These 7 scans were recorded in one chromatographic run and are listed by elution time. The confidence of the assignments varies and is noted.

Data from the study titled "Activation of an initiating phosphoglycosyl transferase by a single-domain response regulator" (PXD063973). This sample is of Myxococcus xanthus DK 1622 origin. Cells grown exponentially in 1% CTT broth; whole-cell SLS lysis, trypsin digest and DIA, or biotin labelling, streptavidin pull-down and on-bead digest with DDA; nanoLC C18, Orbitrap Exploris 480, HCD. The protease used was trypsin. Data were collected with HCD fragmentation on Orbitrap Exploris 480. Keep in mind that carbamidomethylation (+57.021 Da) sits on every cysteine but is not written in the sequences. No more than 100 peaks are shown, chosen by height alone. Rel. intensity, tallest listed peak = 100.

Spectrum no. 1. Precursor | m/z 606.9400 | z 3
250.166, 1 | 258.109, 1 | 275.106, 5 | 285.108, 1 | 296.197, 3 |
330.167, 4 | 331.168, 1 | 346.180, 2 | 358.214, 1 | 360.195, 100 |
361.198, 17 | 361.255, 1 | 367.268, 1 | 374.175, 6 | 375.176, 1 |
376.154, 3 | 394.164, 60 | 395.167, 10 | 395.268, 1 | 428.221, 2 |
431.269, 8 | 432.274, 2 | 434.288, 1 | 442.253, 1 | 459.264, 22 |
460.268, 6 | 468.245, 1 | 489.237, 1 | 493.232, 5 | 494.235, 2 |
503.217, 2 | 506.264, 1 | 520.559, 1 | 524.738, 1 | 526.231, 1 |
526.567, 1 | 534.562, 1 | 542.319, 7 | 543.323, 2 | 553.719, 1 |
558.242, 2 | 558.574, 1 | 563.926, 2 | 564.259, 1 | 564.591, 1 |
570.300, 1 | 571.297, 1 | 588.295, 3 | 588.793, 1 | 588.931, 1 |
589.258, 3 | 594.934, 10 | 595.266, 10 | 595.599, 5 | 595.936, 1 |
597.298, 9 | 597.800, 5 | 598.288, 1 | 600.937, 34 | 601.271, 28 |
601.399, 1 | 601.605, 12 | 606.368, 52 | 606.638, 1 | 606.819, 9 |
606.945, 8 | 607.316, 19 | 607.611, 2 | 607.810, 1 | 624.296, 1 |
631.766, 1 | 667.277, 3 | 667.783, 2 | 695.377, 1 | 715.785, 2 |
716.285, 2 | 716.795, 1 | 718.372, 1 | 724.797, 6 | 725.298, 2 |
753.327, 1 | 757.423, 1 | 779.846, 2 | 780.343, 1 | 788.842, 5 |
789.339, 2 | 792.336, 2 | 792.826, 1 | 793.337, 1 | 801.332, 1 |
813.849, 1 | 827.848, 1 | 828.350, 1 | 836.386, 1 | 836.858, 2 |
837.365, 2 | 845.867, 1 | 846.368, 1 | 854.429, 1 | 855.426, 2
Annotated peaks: 624.30 y5, 753.33 y6, 553.72 y9^2, 631.77 y11^2, 667.28 y12^2, 724.80 y13^2, 788.84 y14^2, 526.23 y14^3, 563.93 y15^3, 801.33 b14^2, 836.86 b15^2, 715.79 y13-H2O^2, 779.85 y14-H2O^2, 836.39 y15-H2O^2, 468.25 b4-H2O, 597.30 b6-NH3, 695.38 b7-H2O, 524.74 b10-H2O^2, 589.26 b11-H2O^2, 792.34 b14-H2O^2, 792.83 b14-NH3^2, 827.85 b15-H2O^2, 600.94 prec-H2O^3, 526.57 y14^3 M+1, 564.26 y15^3 M+1, 564.59 y15^3 M+2, 601.27 prec-H2O^3 M+1, 601.61 prec-H2O^3 M+2, 667.78 y12^2 M+1, 716.29 y13-H2O^2 M+1, 725.30 y13^2 M+1, 780.34 y14-H2O^2 M+1, 789.34 y14^2 M+1, 828.35 b15-H2O^2 M+1, 837.37 b15^2 M+1
Putative IDs:
#1 ELKDAGVLSDEEYNAK plus a calcium ion in place of two protons (+37.947 Da), site not determined, probability 40%

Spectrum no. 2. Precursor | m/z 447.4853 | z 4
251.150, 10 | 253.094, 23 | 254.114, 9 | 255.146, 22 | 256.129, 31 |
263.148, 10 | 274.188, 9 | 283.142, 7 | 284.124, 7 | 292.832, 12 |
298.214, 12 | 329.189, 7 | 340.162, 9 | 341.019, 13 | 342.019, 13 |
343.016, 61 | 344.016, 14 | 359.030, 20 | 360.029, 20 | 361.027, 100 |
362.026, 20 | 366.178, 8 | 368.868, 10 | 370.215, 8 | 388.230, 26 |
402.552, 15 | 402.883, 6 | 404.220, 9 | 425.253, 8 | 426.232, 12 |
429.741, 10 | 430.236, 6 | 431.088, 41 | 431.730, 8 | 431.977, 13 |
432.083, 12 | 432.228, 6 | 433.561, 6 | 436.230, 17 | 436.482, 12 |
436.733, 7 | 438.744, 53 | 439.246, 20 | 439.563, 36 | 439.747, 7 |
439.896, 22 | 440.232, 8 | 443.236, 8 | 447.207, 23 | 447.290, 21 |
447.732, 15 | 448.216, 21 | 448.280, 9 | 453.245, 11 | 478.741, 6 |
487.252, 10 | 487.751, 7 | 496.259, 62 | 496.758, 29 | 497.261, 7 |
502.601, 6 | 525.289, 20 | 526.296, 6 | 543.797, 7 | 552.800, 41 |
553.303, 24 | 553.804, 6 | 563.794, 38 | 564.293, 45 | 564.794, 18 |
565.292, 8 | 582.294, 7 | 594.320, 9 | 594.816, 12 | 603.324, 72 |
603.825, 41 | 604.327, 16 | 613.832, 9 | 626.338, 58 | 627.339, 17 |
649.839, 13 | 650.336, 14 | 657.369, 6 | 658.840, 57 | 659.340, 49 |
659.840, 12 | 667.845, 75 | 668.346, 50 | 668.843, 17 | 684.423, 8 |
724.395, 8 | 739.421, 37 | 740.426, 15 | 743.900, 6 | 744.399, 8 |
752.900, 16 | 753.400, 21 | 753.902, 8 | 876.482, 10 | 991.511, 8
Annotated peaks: 274.19 y2, 388.23 y3, 525.29 y4, 263.15 y4^2, 626.34 y5, 739.42 y6, 370.22 y6^2, 876.48 y7, 438.74 y7^2, 292.83 y7^3, 991.51 y8, 496.26 y8^2, 552.80 y9^2, 368.87 y9^3, 603.32 y10^2, 402.55 y10^3, 667.85 y11^2, 724.40 y12^2, 752.90 y13^2, 283.14 b3, 340.16 b4, 453.25 b5, 582.29 b6, 429.74 y7-H2O^2, 430.24 y7-NH3^2, 487.25 y8-H2O^2, 543.80 y9-H2O^2, 594.32 y10-H2O^2, 594.82 y10-NH3^2, 658.84 y11-H2O^2, 743.90 y13-H2O^2, 255.15 a3, 425.25 a5, 251.15 HL internal, 253.09 DH internal, 366.18 LDH internal, 402.88 y10^3 M+1, 439.25 y7^2 M+1, 439.75 y7^2 M+2, 487.75 y8-H2O^2 M+1, 496.76 y8^2 M+1, 497.26 y8^2 M+2, 526.30 y4 M+1, 553.30 y9^2 M+1, 553.80 y9^2 M+2, 603.83 y10^2 M+1, 604.33 y10^2 M+2, 627.34 y5 M+1, 659.34 y11-H2O^2 M+1, 659.84 y11-H2O^2 M+2, 668.35 y11^2 M+1, 668.84 y11^2 M+2, 740.43 y6 M+1, 744.40 y13-H2O^2 M+1, 753.40 y13^2 M+1, 753.90 y13^2 M+2
Putative IDs:
#1 NS[Dehydrated]VGLETLDHLTHNVR, probability 70%
#2 NSVGLE[Dehydrated]TLDHLTHNVR, probability 10%
The fragments leave the site open.

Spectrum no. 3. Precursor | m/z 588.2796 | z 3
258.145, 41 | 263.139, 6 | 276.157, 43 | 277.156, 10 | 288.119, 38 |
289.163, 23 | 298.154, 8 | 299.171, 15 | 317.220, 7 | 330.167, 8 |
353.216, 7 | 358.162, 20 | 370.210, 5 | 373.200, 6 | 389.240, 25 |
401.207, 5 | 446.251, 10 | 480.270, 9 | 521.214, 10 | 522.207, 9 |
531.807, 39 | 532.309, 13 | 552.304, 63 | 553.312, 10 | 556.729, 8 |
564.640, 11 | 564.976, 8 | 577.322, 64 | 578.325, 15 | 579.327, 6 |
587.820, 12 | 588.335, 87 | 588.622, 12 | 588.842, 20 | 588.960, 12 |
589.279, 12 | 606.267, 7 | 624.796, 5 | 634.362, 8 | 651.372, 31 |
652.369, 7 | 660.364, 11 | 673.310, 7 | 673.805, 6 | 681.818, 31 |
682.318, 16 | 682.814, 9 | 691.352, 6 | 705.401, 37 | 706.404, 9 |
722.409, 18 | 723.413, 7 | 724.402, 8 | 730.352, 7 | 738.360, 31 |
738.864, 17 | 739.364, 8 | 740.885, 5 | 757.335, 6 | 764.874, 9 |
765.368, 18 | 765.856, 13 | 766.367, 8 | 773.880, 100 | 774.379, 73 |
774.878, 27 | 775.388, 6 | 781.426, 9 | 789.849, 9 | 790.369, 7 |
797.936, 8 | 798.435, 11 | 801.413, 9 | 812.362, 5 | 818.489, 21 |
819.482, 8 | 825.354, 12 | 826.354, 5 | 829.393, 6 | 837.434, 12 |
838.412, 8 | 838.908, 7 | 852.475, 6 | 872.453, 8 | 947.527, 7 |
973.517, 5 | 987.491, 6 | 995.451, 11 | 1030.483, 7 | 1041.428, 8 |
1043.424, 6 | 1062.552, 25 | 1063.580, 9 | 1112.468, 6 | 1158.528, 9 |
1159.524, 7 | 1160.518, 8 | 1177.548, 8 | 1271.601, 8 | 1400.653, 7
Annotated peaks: 276.16 y2, 389.24 y3, 552.30 y4, 651.37 y5, 722.41 y6, 1030.48 y9, 1177.55 y10, 624.80 y11^2, 681.82 y12^2, 738.36 y13^2, 773.88 y14^2, 838.41 y15^2, 288.12 b3, 401.21 b4, 790.37 b8, 1041.43 b10, 1112.47 b11, 258.15 y2-H2O, 1160.52 y10-NH3, 673.31 y12-NH3^2, 764.87 y14-H2O^2, 765.37 y14-NH3^2, 829.39 y15-H2O^2, 263.14 VY internal, 277.16 YI internal, 299.17 ALN internal, 370.21 ALNA internal, 553.31 y4 M+1, 682.32 y12^2 M+1, 682.81 y12^2 M+2, 723.41 y6 M+1, 738.86 y13^2 M+1, 739.36 y13^2 M+2, 774.38 y14^2 M+1, 774.88 y14^2 M+2, 838.91 y15^2 M+1
Putative IDs:
#1 SEALNAFGNDAVYIEK plus a sodium ion in place of a proton (+21.982 Da), site not determined, probability 90%

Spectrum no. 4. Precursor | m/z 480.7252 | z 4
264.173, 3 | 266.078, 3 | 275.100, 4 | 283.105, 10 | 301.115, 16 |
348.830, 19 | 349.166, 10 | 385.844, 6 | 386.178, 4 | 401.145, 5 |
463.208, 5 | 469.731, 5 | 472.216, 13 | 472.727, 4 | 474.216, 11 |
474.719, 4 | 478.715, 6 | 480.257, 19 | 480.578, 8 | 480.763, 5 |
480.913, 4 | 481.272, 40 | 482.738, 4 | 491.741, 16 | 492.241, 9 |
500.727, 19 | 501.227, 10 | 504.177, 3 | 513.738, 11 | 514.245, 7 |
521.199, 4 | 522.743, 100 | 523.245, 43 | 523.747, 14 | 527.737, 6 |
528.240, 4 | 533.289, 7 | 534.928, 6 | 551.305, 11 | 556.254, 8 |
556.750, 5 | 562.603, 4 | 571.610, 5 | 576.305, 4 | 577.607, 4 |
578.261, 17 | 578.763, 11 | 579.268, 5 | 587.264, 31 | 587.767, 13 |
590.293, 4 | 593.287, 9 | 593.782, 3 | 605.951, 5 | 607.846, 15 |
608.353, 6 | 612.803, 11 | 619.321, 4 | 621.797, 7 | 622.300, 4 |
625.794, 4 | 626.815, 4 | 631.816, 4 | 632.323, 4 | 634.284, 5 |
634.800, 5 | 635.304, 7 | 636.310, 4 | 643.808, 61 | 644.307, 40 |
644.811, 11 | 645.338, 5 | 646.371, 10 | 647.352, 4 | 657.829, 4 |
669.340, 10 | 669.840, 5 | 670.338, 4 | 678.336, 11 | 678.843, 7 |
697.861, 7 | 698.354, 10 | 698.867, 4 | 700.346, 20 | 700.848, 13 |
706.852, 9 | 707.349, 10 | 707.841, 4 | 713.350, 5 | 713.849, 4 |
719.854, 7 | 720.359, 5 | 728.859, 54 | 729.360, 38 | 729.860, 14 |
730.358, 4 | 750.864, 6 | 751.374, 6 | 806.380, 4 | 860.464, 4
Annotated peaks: none
Putative IDs: unidentified

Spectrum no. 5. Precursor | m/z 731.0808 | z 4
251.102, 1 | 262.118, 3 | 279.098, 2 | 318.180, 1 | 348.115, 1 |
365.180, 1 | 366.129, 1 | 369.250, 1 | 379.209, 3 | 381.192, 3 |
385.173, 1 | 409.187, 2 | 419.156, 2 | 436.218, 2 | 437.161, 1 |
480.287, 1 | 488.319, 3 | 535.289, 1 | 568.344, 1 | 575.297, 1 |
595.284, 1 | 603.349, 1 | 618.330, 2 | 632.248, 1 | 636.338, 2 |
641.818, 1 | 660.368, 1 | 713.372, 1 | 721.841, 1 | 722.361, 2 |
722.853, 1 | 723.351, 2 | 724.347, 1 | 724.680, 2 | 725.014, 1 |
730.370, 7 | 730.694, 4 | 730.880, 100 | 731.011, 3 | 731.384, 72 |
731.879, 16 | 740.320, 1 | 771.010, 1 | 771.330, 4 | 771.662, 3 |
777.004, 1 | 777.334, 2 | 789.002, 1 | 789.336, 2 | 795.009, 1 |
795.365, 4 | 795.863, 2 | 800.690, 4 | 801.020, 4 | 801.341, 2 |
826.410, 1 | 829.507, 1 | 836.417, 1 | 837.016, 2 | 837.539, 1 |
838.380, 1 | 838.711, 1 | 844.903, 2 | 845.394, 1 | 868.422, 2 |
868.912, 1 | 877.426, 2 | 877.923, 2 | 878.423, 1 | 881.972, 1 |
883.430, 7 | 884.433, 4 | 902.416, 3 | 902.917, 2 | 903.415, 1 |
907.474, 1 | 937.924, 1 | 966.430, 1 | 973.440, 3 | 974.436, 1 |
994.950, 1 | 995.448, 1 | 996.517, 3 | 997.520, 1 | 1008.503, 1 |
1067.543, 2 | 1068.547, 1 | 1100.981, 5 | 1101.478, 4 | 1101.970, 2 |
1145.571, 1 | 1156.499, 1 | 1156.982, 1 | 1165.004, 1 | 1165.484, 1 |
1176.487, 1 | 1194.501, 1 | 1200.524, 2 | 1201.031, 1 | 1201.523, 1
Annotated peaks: 379.21 y3, 595.28 y5, 723.35 y6, 836.42 y7, 907.47 y8, 1008.50 y9, 1145.57 y10, 641.82 y11^2, 721.84 y12^2, 795.37 y13^2, 844.90 y14^2, 902.42 y15^2, 937.92 y16^2, 966.43 y17^2, 994.95 y18^2, 1100.98 y20^2, 1165.00 y21^2, 777.00 y21^3, 1200.52 y22^2, 800.69 y22^3, 838.38 y23^3, 262.12 b3, 409.19 b4, 1156.50 y21-NH3^2, 575.30 b6-H2O, 381.19 a4, 974.44 prec^3, 318.18 GFI internal, 777.33 y21^3 M+1, 795.86 y13^2 M+1, 801.02 y22^3 M+1, 838.71 y23^3 M+1, 902.92 y15^2 M+1, 903.42 y15^2 M+2, 995.45 y18^2 M+1, 1101.48 y20^2 M+1, 1101.97 y20^2 M+2, 1201.03 y22^2 M+1, 1201.52 y22^2 M+2
Putative IDs:
#1 GFGFIAQDD[Dehydrated]GGADVFCHHTAIQTDGFR, probability 70%
#2 GFGFIAQD[Dehydrated]DGGADVFCHHTAIQTDGFR, probability 15%
The fragments leave the site open.

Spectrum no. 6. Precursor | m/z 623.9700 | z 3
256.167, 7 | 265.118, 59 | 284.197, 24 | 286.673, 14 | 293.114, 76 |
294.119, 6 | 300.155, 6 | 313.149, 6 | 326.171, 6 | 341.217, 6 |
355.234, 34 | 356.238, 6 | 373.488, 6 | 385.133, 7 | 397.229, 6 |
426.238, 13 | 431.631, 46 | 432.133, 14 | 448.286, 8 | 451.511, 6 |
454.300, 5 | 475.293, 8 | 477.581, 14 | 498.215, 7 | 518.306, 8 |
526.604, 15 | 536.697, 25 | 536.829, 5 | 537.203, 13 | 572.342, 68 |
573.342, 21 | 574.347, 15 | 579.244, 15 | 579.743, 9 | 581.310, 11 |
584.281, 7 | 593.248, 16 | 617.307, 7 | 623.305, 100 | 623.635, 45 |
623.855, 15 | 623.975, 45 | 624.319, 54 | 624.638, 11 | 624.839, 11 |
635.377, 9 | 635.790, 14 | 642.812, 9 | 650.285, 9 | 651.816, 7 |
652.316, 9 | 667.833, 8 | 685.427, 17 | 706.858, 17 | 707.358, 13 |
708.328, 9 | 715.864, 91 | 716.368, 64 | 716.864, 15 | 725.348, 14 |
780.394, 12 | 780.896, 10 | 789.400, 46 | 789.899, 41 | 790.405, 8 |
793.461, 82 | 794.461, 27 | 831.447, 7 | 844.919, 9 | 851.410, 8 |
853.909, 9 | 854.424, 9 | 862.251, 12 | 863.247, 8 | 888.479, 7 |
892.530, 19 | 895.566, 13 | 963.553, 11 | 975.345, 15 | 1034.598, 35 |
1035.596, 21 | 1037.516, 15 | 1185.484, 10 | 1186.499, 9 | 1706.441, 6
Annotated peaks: 475.29 y5, 572.34 y6, 286.67 y6^2, 685.43 y7, 895.57 y9, 448.29 y9^2, 581.31 y11^2, 715.86 y14^2, 477.58 y14^3, 789.40 y15^2, 526.60 y15^3, 853.91 y16^2, 293.11 b2, 862.25 b7, 975.35 b8, 1185.48 b10, 706.86 y14-H2O^2, 780.39 y15-H2O^2, 844.92 y16-H2O^2, 265.12 a2, 623.98 prec^3, 313.15 PGSA internal, 426.24 PGSAL internal, 294.12 b2 M+1, 573.34 y6 M+1, 574.35 y6 M+2, 707.36 y14-H2O^2 M+1, 716.37 y14^2 M+1, 716.86 y14^2 M+2, 780.90 y15-H2O^2 M+1, 789.90 y15^2 M+1, 790.41 y15^2 M+2, 863.25 b7 M+1
Putative IDs:
#1 YEFPGDDIPIIPGSALK with a calcium ion in place of two protons (+37.947 Da) (unlocalised), probability 90%

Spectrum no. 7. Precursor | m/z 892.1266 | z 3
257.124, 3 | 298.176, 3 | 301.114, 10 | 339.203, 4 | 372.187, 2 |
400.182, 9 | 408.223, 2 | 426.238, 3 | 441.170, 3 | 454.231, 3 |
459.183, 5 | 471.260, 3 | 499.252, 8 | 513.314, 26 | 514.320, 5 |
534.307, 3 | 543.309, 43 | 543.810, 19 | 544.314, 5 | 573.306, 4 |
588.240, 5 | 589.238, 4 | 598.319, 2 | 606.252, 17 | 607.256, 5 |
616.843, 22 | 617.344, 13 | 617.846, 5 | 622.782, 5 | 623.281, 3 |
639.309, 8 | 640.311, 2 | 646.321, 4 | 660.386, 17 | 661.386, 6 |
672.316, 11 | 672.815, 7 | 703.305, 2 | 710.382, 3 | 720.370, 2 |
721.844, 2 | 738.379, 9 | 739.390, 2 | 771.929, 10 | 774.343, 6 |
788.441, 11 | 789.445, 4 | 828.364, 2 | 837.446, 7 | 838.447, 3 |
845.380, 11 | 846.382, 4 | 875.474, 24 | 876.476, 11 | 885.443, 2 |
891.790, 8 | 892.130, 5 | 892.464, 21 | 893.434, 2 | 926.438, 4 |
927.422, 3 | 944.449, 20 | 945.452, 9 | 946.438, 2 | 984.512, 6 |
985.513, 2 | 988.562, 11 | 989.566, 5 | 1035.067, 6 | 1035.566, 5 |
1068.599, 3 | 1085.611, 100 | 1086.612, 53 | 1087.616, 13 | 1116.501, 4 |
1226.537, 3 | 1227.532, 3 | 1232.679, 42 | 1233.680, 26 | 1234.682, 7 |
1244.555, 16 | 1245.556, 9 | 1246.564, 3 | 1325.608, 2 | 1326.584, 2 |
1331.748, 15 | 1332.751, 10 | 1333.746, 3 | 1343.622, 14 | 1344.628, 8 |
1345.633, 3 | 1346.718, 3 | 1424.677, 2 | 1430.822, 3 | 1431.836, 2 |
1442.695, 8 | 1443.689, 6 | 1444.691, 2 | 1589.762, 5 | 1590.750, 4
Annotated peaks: 513.31 y4, 660.39 y5, 788.44 y6, 875.47 y7, 988.56 y8, 1085.61 y9, 543.31 y9^2, 1232.68 y10, 616.84 y10^2, 1331.75 y11, 1430.82 y12, 1035.07 y19^2, 257.12 b3, 459.18 b5, 606.25 b6, 703.31 b7, 774.34 b8, 845.38 b9, 944.45 b10, 1116.50 b12, 1244.56 b13, 1343.62 b14, 1442.70 b15, 1589.76 b16, 534.31 y9-H2O^2, 441.17 b5-H2O, 588.24 b6-H2O, 926.44 b10-H2O, 927.42 b10-NH3, 1226.54 b13-H2O, 1325.61 b14-H2O, 1424.68 b15-H2O, 892.13 prec^3, 298.18 PLS internal, 301.11 N[Deamidated]GQ internal, 339.20 PQL internal, 400.18 VN[Deamidated]GQ internal, 426.24 PLSQ internal, 454.23 PAAVN[Deamidated] internal, 573.31 PLSQF internal, 514.32 y4 M+1, 543.81 y9^2 M+1, 544.31 y9^2 M+2, 589.24 b6-H2O M+1, 607.26 b6 M+1, 617.34 y10^2 M+1, 617.85 y10^2 M+2, 661.39 y5 M+1, 789.45 y6 M+1, 846.38 b9 M+1, 876.48 y7 M+1, 945.45 b10 M+1, 989.57 y8 M+1, 1035.57 y19^2 M+1, 1086.61 y9 M+1, 1087.62 y9 M+2, 1227.53 b13-H2O M+1, 1233.68 y10 M+1, 1234.68 y10 M+2, 1245.56 b13 M+1, 1246.56 b13 M+2, 1332.75 y11 M+1, 1333.75 y11 M+2, 1344.63 b14 M+1, 1345.63 b14 M+2, 1431.84 y12 M+1, 1443.69 b15 M+1, 1444.69 b15 M+2
Putative IDs:
#1 AGQSDFPAAVN[Deamidated]GQVVFPLSQFPQLR, probability 98%
Intensity explained: 83%